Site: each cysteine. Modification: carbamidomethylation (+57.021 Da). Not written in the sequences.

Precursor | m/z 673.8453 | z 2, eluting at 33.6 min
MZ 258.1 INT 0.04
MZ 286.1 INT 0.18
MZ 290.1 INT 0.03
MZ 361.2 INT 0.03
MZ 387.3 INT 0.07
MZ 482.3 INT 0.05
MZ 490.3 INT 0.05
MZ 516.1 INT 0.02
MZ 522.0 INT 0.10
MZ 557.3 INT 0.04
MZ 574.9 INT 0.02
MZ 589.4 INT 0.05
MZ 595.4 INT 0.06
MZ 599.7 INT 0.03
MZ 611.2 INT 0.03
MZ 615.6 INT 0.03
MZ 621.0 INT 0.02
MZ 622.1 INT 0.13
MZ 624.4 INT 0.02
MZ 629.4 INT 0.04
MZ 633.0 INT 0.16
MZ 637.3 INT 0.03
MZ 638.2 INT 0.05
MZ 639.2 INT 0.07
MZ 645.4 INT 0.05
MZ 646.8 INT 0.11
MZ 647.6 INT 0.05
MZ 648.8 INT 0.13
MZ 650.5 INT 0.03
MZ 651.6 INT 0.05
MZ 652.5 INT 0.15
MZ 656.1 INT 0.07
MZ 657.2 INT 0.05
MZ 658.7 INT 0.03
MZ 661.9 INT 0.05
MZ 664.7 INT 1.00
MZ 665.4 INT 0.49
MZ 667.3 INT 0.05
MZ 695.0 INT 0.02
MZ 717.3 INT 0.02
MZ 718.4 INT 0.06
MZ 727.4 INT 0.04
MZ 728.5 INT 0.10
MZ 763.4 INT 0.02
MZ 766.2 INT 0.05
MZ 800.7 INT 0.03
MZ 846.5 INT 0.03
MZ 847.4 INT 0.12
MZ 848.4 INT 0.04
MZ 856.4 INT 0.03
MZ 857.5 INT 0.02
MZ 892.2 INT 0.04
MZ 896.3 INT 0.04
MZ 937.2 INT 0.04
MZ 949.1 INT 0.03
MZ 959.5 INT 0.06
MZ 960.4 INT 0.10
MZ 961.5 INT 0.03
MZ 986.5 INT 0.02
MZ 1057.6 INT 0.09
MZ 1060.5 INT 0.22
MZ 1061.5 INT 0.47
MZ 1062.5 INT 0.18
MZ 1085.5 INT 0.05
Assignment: VWTLEN(deam)IEVDK
Estimated confidence: 0.98
Modifications: deamidation on N6
Molecular formula: C61H95N13O21
Intensity explained: 48%
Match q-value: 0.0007
Source protein: Electron transfer flavoprotein small subunit (B2M23_01175, A0AAC9W1U6)
Position in protein: 202-212
Observed mass: 1345.676 Da
Order taken from the database: V1-W2, N6-I7, D10-K11
Explained peaks:
664.7: precursor-H2O++
1061.5: y9
1062.5: y9 M+1
286.1: b2
847.4: y7
960.4: y8
1057.6: a9
387.3: b3
718.4: y6
482.3: b4-H2O
1085.5: b9
490.3: y4
629.4: b5
258.1: a2
848.4: y7 M+1
727.4: b6-NH3
611.2: b5-H2O
361.2: y3
961.5: y8 M+1
986.5: b8

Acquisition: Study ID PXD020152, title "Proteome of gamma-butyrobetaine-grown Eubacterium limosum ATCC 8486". Sample organism: Eubacterium limosum. The peptides result from digestion with trypsin. Source instrument: Orbitrap Fusion. Fragment tolerance: 0.5 m/z.